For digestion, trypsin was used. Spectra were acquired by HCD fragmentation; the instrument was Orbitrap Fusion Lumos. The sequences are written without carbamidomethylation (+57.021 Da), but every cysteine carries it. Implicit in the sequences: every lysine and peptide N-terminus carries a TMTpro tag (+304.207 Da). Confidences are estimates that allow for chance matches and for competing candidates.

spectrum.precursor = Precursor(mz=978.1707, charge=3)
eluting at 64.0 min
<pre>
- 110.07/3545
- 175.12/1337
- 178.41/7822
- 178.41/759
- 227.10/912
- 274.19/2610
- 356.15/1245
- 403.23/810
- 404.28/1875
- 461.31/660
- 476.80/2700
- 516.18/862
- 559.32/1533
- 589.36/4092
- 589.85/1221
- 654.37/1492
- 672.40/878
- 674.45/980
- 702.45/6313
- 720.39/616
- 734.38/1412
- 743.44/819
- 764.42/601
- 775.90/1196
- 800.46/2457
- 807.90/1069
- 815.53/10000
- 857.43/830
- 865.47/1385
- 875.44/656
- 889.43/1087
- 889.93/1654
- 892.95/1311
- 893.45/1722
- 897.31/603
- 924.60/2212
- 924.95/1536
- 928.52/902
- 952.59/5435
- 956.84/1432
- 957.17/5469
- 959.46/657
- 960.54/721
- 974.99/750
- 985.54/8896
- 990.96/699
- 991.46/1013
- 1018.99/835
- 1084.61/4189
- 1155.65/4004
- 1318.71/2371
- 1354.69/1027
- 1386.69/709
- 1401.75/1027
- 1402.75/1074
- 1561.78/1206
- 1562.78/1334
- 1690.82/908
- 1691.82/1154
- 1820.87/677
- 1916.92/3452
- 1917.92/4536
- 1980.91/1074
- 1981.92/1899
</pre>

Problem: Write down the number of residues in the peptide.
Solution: Length: 24 residues.

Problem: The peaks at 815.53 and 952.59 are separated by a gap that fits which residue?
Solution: Between the peaks lies a gap of 137.06, matching histidine (H), for which the residue mass is 137.06.

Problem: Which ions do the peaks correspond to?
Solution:
b5 815.53
y10 985.54
b4 702.45
b6 952.59
y18-CH4SO 13C 1917.92
y11 1084.61
b3 589.36
y12 1155.65
immonium H 110.07
y18-CH4SO 1916.92
b6^2 476.80
y2 274.19
y8 800.46
y13 1318.71
a6 924.60
y18 13C 1981.92
b1 404.28
b12^2 13C 889.93
b13^2 924.95
y5 559.32
b9^2 654.37
p-CH4SO^3 956.84
b10^2 734.38
y1 175.12
y15-CH4SO 13C 1562.78
int. PEE 356.15
b8^2 589.85
y15-CH4SO 1561.78
y16-CH4SO 13C 1691.82
b12^2 889.43
y18 1980.91
y14-CH4SO 13C 1402.75
b11^2 807.90
y14-CH4SO 1401.75
y18^2 13C 991.46
a4 674.45
int. PE 227.10
y16-CH4SO 1690.82
y9 928.52
y6 672.40
int. PEEC 516.18
y7 743.44
y3 403.23
y18^2 990.96
b2 461.31

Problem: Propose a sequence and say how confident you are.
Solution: VGQILHPEECM[Oxidation]YAVGQGALGVEVR
Conf.: 0.99

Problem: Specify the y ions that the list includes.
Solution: y1, y2, y3, y5, y6, y7, y8, y9, y10, y11, y12, y13 and y18.